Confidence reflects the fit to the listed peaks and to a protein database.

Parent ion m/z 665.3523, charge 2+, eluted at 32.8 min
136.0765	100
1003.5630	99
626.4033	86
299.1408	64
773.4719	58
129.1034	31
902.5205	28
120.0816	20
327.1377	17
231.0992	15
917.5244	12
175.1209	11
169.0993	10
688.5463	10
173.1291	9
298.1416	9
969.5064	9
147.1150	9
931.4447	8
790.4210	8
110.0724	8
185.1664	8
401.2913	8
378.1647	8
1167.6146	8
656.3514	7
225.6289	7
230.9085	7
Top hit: YYTEFPQILR
P(correct): 99%
Formula: C64H92N14O17
Intensity explained: 76%
Cleavages seen: 6 of 9
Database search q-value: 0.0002
Protein match: Ancillary SecYEG translocon subunit/Cell division coordinator CpoB TPR domain-containing protein (C3Y92_06280, A0A4P6HII3)
Residues: 518-527
Observed mass: 1328.690 Da
Order taken from the database: P6-Q7
Interpreted peaks:
136.0765	100 [immonium Y]
1003.5630	99 [y8]
626.4033	86 [y5]
299.1408	64 [a2]
773.4719	58 [y6]
129.1034	31 [unknown]
902.5205	28 [y7]
120.0816	20 [immonium F]
327.1377	17 [b2]
231.0992	15 [internal TE]
917.5244	12 [unknown]
175.1209	11 [y1]
169.0993	10 [unknown]
688.5463	10 [unknown]
173.1291	9 [unknown]
298.1416	9 [unknown]
969.5064	9 [unknown]
147.1150	9 [unknown]
931.4447	8 [unknown]
790.4210	8 [unknown]
110.0724	8 [unknown]
185.1664	8 [unknown]
401.2913	8 [y3]
378.1647	8 [unknown]
1167.6146	8 [unknown]
656.3514	7 [parent-H2O++]
225.6289	7 [unknown]
230.9085	7 [unknown]

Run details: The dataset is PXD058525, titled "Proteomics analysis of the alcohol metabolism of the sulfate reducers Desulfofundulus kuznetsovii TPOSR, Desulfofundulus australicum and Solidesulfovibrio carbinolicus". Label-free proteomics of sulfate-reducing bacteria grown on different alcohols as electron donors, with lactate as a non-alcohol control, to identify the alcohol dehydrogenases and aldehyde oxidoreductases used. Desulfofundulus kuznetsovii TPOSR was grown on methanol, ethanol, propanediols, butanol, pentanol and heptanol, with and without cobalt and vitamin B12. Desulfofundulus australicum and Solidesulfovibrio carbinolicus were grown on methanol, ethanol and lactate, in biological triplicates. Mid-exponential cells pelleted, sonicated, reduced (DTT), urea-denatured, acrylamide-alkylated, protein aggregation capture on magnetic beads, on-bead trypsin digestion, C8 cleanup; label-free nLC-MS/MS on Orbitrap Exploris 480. Recorded for this sample: material: cells; genotype: wild type; treatment: electron donor: ethanol; dose: 20 mM; medium: sulfate basal medium with cobalt and vitamin B12; time: mid-exponential phase. The digesting enzyme was trypsin. For these measurements the instrument was Orbitrap Exploris 480 and fragmentation was done by HCD.